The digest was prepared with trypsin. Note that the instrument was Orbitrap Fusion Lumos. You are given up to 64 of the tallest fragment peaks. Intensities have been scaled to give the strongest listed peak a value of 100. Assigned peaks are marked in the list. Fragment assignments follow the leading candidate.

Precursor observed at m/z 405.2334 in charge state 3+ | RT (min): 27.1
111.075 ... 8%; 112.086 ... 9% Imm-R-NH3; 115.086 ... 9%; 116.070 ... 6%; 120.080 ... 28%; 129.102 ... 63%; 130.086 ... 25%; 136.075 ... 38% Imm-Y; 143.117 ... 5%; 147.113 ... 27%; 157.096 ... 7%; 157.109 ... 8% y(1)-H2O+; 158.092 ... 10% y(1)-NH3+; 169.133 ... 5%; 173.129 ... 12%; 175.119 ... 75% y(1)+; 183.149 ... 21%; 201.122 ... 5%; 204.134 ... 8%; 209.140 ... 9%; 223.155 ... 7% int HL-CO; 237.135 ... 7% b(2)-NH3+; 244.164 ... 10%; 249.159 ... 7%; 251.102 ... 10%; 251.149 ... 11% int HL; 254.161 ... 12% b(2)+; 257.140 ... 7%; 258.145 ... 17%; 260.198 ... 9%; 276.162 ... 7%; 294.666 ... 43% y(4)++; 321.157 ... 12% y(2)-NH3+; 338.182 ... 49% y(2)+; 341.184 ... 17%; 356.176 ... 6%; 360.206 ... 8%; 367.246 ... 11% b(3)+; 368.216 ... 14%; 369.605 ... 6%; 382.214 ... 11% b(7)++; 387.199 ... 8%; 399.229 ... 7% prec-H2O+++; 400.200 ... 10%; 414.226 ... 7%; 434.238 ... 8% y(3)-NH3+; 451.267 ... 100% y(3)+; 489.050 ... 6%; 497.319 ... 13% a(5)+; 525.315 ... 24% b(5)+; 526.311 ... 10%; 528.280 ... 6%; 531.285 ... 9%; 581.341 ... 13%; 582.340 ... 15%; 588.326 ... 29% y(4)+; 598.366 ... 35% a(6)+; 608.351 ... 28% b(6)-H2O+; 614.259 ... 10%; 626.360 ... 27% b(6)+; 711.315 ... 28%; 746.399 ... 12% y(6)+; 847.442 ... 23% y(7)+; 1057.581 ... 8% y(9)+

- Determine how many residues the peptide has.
  The peptide is 10 residues long.

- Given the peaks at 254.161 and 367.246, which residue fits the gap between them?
  The distance between the peaks is 113.085, which fits the residue mass of leucine or isoleucine (L/I), 113.084.

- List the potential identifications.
  1) RPITGTHLYR [high]